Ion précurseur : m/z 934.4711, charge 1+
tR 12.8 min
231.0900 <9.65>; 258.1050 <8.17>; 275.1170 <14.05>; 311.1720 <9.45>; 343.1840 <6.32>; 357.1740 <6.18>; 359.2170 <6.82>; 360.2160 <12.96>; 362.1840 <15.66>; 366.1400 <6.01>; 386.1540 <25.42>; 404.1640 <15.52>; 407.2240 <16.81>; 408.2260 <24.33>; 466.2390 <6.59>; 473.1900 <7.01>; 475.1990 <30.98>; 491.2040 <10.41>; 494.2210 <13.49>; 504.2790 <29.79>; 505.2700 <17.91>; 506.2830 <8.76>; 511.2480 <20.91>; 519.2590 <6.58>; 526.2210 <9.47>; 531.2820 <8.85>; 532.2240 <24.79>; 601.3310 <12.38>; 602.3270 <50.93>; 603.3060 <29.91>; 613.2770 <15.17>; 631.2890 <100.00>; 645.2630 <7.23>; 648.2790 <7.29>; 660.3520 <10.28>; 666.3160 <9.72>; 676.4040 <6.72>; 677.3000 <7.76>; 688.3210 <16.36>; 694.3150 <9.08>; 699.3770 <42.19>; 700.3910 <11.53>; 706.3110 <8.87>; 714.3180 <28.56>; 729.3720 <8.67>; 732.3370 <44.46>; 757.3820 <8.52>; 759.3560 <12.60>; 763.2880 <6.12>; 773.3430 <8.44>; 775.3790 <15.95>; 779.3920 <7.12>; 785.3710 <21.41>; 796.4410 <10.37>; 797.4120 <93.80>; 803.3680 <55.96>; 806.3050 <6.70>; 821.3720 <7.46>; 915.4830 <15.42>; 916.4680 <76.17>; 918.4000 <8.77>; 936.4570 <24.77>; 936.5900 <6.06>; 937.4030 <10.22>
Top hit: HHEAGVTAL 99%
Elemental formula: C40H63N13O13
Monoisotopic mass: 933.4668 Da
Precursor mass error: -3.2 ppm
Intensity explained: 48%
Cleavages seen: 8 of 8
Protein: Ankyrin repeat and LEM domain-containing protein 2 (ANKLE2, Q86XL3)
Position in protein: 122-130
Ions assigned:
mz,ion
660.3520,y7
797.4120,y8 +H
275.1170,b2 +HH
404.1640,b3 +E
475.1990,b4 +A
532.2240,b5 +G
631.2890,b6 +V
732.3370,b7 +T
803.3680,b8 +A
779.3920,y8-H2O
613.2770,b6-H2O
714.3180,b7-H2O
785.3710,b8-H2O
775.3790,a8
916.4680,p-H2O
258.1050,int EAG
357.1740,int EAGV

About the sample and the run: In terms of species, the sample is from Homo sapiens. Keep in mind that nobody digested this sample with a protease before measuring it. Which instrument? Bruker Daltonics timsTOF series.